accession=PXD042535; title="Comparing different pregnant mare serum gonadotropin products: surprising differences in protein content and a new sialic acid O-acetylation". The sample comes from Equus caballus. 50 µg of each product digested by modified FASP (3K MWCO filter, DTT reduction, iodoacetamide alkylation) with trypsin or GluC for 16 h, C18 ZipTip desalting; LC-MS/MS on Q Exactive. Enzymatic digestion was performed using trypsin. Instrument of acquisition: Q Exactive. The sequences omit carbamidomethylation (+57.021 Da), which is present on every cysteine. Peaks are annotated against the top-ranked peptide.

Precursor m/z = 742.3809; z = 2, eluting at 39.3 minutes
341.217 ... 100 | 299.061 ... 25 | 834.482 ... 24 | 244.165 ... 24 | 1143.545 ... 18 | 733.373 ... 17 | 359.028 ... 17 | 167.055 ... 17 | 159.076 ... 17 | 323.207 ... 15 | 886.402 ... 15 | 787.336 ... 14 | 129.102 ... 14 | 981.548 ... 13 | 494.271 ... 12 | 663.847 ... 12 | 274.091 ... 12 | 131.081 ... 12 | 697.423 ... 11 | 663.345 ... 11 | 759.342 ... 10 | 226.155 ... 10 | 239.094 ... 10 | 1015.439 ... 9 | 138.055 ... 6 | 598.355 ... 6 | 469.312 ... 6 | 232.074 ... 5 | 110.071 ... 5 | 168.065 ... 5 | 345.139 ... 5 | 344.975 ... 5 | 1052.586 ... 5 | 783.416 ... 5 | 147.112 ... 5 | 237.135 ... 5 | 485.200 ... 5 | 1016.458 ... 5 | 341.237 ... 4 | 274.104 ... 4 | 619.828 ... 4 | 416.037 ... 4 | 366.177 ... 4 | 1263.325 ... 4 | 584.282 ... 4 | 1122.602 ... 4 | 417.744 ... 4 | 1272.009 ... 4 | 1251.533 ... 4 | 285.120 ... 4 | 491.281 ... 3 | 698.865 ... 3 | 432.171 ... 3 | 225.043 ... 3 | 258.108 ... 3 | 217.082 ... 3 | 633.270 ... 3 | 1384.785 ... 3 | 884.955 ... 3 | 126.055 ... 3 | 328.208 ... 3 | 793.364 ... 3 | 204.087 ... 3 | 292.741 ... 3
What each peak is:
  147.11 y1 +K
  244.17 y2 +P
  341.22 y3 +P
  469.31 y4 +K
  598.36 y5 +E
  697.42 y6 +V
  834.48 y7 +H
  417.74 y7 2+
  981.55 y8 +F
  491.28 y8 2+
  1052.59 y9 +A
  619.83 y11 2+ +GE
  663.35 y12 2+ +S
  698.87 y13 2+ +A
  159.08 b2 +SA
  432.17 b5 +SGE
  787.34 b8 +AFH
  886.40 b9 +V
  1015.44 b10 +E
  1143.55 b11 +K
  129.10 y1-H2O
  226.16 y2-H2O
  323.21 y3-H2O
  285.12 b4-H2O
  485.20 b6-H2O
  131.08 a2
  759.34 a8
  733.37 parent-H2O 2+
  237.14 int(HV)
  258.11 int(GEA)
  274.10 int(SGE)
  345.14 int(ASGE)
  366.18 int(HVE)
  494.27 int(HVEK)
  110.07 Imm-H
  663.85 y12 2+ 13C
Peptide: SASGEAFHVEKPPK, 99%
PTMs: none; Elemental formula: C66H102N18O21; Theoretical neutral mass: 1482.7467 Da; Precursor mass error: +0.4 ppm; Share of listed intensity explained: 72%; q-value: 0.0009; Protein: Alpha-2-HS-glycoprotein (AHSG, A0A5F5Q0V8); Organism: Equus caballus